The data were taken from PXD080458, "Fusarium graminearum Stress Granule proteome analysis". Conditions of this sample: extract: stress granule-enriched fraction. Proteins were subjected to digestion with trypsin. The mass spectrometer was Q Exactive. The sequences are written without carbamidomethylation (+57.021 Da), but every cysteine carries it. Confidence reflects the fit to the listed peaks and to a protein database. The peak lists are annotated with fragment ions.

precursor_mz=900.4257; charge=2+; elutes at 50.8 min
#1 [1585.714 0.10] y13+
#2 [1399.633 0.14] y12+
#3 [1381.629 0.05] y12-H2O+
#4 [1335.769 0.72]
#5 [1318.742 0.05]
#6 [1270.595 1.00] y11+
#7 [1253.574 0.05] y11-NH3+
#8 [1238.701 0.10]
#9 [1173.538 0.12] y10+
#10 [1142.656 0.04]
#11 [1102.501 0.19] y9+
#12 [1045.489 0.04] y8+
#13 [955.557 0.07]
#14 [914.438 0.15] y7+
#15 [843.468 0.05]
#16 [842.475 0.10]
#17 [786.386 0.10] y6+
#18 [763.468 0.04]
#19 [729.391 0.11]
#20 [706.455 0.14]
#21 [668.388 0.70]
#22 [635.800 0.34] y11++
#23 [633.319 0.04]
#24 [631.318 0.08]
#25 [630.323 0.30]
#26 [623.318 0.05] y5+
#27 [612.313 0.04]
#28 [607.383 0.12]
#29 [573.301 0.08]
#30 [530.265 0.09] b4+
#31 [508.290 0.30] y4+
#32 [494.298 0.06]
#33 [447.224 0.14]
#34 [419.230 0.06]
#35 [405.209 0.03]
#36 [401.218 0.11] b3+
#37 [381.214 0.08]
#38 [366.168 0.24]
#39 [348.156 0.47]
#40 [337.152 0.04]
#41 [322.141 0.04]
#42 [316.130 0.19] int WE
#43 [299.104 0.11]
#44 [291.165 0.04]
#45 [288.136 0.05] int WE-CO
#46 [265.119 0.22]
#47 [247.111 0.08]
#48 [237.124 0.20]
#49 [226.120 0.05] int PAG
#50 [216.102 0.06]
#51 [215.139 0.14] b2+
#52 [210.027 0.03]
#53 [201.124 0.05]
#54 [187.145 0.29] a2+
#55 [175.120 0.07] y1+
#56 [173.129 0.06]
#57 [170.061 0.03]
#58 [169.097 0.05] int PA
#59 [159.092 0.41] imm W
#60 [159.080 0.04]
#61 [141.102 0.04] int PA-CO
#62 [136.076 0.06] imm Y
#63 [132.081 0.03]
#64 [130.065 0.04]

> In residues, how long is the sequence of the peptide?
The peptide has 15 residues.

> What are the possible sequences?
TIWEPAGMQYDGYIR
Certainty: 0.99
Could also be: none close
Likely also present: TYTVPPSVLLVGPANSGK, 2+, precursor 900.50. Ions: b2+ 265.119, y3+ 291.165, b3+ 366.168, y4+ 405.209, y6+ 573.301, y7+ 630.323, y8+ 729.391, y9+ 842.475, y10+ 955.557, y14+ 1335.769